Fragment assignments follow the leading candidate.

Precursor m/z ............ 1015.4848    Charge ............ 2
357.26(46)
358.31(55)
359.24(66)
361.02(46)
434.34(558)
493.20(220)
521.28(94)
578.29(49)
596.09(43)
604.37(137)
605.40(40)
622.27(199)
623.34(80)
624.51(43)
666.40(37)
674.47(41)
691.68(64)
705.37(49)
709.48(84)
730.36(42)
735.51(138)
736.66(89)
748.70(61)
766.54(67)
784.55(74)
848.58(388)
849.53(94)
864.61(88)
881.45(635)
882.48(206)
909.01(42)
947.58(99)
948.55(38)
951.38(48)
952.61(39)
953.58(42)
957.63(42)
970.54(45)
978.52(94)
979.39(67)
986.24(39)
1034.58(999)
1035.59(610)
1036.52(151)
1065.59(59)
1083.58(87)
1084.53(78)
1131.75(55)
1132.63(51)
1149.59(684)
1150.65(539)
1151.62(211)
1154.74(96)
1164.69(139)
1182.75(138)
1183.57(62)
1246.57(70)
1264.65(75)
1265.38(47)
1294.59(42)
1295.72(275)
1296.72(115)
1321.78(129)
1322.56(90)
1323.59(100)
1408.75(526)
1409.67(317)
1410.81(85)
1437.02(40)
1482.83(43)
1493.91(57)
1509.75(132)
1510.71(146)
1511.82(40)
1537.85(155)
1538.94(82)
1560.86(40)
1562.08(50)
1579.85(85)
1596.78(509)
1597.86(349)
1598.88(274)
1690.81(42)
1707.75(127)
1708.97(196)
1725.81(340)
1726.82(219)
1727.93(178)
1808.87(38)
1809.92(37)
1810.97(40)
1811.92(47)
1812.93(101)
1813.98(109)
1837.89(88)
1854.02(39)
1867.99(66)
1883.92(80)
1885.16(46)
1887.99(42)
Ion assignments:
- y4, 493.20
- y5, 622.27
- y6, 735.51
- y7, 848.58
- y8, 947.58
- y9, 1034.58
- y10, 1149.59
- y11, 1264.65
- y12, 1321.78
- y14, 1509.75
- y15, 1596.78
- b1, 434.34
- b2, 521.28
- b4, 709.48
- b5, 766.54
- b6, 881.45
- b8, 1083.58
- b10, 1295.72
- b12, 1537.85
- y11-H2O, 1246.57
- b3-H2O, 604.37
- b7-H2O, 978.52
- b8-H2O, 1065.59
- b15-H2O, 1837.89
- y13 or b11, 1408.75
- b3-H2O 13C, 605.40
- y5 13C, 623.34
- y7 13C, 849.53
- b6 13C, 882.48
- y8 13C, 948.55
- b7-H2O 13C, 979.39
- y9 13C, 1035.59
- y10 13C, 1150.65
- b10 13C, 1296.72
- y14 13C, 1510.71
- b12 13C, 1538.94
- y15 13C, 1597.86
Best match: [iTRAQ8plex]-ESTSGDDSVLIEC[Carbamidomethyl]SAR [confident, 99%]
PTMs: an iTRAQ 8-plex tag on the N-terminus and carbamidomethylation on C13
Chemical formula: C74[13C]7H136N23[15N]O34S
Protein match: Heat shock 70 kDa protein 14 (Hspa14, Q6AYB4)
Position in protein: 382-397
Precursor neutral mass: 2028.955 Da
Stretches of unproven order: T3-S4, C13-R16

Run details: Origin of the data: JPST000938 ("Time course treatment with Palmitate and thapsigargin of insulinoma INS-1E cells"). Species: Rattus rattus. Experimental condition: material: INS-1E insulinoma cells; strain: INS-1E. Proteolysis was carried out with trypsin. Instrument = LTQ Orbitrap Velos; fragmentation = CID. The fragment scans are low resolution (about ±0.5 m/z).